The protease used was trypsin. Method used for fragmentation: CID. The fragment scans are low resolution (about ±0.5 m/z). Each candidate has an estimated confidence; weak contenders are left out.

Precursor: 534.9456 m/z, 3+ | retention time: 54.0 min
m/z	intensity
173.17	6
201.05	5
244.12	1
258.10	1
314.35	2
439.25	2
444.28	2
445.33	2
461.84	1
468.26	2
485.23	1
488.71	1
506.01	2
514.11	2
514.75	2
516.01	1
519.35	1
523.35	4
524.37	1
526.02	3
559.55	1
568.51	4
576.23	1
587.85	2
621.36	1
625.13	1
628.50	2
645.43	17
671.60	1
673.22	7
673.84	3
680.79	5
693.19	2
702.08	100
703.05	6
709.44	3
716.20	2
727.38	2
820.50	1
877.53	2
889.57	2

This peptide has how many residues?
It contains 14 residues.

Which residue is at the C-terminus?
Lysine, written K.

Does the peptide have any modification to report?
Modifications to report: none.

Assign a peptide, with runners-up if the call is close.
SLLDEESKQEISPK
Match probability: 99%
Next best: none

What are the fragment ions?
{"y12++": 702.08, "y11++": 645.43, "a2": 173.17, "b2": 201.05, "b12++": 680.79, "y9++": 523.35, "y10++": 587.85}

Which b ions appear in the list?
b2 and b12.

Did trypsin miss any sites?
Yes; the enzyme missed 1, after K8.

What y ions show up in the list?
y9, y10, y11 and y12.